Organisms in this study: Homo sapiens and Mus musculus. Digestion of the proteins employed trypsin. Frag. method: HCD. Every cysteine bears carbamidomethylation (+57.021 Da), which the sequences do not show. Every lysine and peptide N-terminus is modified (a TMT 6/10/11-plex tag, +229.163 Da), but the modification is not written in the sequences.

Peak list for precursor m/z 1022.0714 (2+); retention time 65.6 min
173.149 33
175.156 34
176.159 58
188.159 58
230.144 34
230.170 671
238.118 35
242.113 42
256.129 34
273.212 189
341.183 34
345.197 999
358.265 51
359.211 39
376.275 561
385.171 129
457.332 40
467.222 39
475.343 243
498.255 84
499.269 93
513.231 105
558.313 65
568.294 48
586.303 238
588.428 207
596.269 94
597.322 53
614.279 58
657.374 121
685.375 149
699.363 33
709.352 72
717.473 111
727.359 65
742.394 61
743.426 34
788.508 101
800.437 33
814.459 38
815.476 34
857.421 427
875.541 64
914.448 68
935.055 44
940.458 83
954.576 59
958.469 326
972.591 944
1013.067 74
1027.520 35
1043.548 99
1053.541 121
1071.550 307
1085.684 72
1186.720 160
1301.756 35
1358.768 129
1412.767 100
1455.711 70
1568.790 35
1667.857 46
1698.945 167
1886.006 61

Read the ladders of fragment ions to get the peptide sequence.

For the precursor at m/z 1022.0714 in charge state 2+, the neutral mass is 2042.128 Da.

y ladder (C-terminus first), start = water + proton (19.018):
y1 376.275: +357.257 = K(+229.16)
y2 475.343: +99.068 = V
y3 588.428: +113.085 = L/I
y4 717.473: +129.045 = E
y5 788.508: +71.035 = A
y6 875.541: +87.033 = S
y7 972.591: +97.050 = P
y8 1085.684: +113.093 = L/I
y9 1186.720: +101.036 = T
y10 1301.756: +115.036 = D
y11 1358.768: +57.012 = G
y(n) 1698.945: +340.177 = a gap, not read here
Last y ion to whole peptide (MH+): 344.19 = D with the terminal +229.16

b series from the N-terminal end, starting value H+ (1.007):
b1 345.197: +344.190 = D with the terminal +229.16
b3 499.269: +154.072 = possibly G + P
b4 586.303: +87.034 = S
b5 685.375: +99.072 = V
b6 742.394: +57.019 = G
b7 857.421: +115.027 = D
b8 958.469: +101.048 = T
b9 1071.550: +113.081 = L/I
b(n) 1455.711: +384.161 = a gap, not read here
b(n) 1568.790: +113.079 = L/I
b(n) 1667.857: +99.067 = V
Last b ion to MH+ minus water: 357.27 = K(+229.16)

Putting the steps together: D<gap 154.072>SVGDTLPSAELVK. This is not a full sequence. Any L could be I.

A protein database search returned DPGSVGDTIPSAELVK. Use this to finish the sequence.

The gap of 154.072 is PG, calculated 154.074.
Total: 2042.130 Da calculated, 2042.128 Da from the precursor.

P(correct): 0.99
Ion assignments:
* 376.275 = y1
* 475.343 = y2
* 588.428 = y3
* 717.473 = y4
* 788.508 = y5
* 875.541 = y6
* 972.591 = y7
* 1085.684 = y8
* 1186.720 = y9
* 1301.756 = y10
* 1358.768 = y11
* 1698.945 = y15
* 345.197 = b1
* 499.269 = b3
* 586.303 = b4
* 685.375 = b5
* 742.394 = b6
* 857.421 = b7
* 958.469 = b8
* 1071.550 = b9
* 1455.711 = b13
* 1568.790 = b14
* 1667.857 = b15
* 358.265 = y1-H2O
* 457.332 = y2-H2O
* 954.576 = y7-H2O
* 568.294 = b4-H2O
* 940.458 = b8-H2O
* 1053.541 = b9-H2O
* 657.374 = a5
* 1013.067 = parent-H2O++
* 238.118 = int. PSA-H2O
* 242.113 = int. PGS
* 256.129 = int. PSA
* 341.183 = int. PGSV
* 385.171 = int. PSAE
* 498.255 = int. PSAEL
* 513.231 = int. PGSVGD
* 597.322 = int. PSAELV
* 230.170 = tag ion